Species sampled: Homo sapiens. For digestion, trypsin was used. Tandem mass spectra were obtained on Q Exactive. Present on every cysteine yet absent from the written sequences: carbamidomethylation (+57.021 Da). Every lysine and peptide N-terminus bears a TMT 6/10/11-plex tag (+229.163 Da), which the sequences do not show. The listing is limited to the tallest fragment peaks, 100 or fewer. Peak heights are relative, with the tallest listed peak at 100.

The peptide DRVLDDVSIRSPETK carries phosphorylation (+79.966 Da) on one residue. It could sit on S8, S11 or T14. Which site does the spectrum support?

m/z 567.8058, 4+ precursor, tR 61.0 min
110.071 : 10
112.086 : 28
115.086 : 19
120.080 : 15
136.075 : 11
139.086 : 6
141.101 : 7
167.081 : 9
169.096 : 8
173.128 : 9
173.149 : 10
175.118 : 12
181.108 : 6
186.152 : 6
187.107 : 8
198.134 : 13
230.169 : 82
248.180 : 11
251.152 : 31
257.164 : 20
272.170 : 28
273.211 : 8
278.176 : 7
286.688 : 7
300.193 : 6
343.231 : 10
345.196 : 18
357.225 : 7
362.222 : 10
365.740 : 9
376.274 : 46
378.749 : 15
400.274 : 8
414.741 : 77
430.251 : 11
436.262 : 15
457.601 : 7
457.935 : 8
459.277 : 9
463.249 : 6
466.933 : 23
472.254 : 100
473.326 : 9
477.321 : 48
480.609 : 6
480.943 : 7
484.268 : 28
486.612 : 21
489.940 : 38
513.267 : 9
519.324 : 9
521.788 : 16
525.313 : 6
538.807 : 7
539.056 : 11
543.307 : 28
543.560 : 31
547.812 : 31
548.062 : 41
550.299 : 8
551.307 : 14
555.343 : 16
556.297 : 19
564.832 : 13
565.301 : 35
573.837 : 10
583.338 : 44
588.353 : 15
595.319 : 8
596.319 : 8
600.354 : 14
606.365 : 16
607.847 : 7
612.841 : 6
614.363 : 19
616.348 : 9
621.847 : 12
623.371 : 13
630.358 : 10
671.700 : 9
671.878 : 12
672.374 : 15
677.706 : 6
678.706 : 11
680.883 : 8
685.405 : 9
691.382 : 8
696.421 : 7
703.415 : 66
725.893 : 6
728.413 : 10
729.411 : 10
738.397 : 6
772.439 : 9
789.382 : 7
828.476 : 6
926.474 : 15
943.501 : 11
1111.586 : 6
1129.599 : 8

The modification is assigned to S11: DRVLDDVSIRS[Phospho]PETK. Modification at S11 explains b10+++ at 466.933, b8++ at 565.301 and b9++ at 621.847; modification at S8 does not. There is a fit between y2 at 477.321, y3 at 606.365 and y4 at 703.415 and S11, and none between y2 at 477.321, y3 at 606.365 and y4 at 703.415 and T14.

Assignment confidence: confident, 98%
Explained peaks: 376.27: y1, 477.32: y2, 606.37: y3, 703.42: y4, 345.20: b1, 251.15: b2++, 357.23: b4++, 828.48: b5, 414.74: b5++, 943.50: b6, 472.25: b6++, 521.79: b7++, 1129.60: b8, 565.30: b8++, 621.85: b9++, 466.93: b10+++, 588.35: y3-H2O, 685.41: y4-H2O, 772.44: y5-H3PO4, 564.83: y8-H3PO4++, 614.36: y9-H3PO4++, 671.88: y10-H3PO4++, 484.27: b2-NH3, 583.34: b3-NH3, 696.42: b4-NH3, 926.47: b6-NH3, 463.25: b6-H2O++, 1111.59: b8-H2O, 556.30: b8-H2O++, 612.84: b9-H2O++, 691.38: b10-NH3++, 543.31: prec-H3PO4++++, 169.10: internal-VS-H2O, 187.11: internal-VS, 300.19: internal-VSI, 112.09: immonium R-NH3, 230.17: intact tag, 543.56: prec-H3PO4++++ isotope, 672.37: y10-H3PO4++ isotope